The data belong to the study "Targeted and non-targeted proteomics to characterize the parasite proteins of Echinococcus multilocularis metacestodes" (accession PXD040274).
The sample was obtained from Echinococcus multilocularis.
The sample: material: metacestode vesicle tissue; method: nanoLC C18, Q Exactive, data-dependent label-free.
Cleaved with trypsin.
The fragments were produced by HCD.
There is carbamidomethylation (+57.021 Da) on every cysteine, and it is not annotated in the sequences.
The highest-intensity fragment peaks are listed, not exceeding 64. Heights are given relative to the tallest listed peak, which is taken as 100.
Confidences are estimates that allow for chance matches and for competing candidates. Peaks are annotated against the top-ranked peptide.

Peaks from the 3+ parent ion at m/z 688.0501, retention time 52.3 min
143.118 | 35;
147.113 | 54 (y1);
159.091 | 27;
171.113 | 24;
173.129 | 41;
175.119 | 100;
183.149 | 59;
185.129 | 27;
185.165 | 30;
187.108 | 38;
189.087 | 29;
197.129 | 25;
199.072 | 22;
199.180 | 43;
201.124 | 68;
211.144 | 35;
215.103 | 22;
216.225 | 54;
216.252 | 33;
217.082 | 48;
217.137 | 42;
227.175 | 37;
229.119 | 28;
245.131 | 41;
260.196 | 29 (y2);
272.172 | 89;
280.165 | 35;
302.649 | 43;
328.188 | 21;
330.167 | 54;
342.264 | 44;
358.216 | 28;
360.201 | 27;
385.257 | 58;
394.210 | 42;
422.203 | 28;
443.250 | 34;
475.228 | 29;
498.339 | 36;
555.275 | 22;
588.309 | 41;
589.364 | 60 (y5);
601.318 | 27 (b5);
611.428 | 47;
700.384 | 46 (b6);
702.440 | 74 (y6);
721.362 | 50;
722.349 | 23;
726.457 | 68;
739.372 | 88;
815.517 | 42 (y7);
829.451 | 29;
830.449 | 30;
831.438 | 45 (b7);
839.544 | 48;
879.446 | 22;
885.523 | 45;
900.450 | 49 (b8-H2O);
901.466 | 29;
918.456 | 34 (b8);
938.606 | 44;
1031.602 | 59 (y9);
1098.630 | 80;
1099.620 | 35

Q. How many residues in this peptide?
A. 18 residues in total.

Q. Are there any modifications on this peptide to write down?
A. The answer is no.

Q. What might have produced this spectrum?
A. KEELTVMSISEIISELLK (confidence 99%)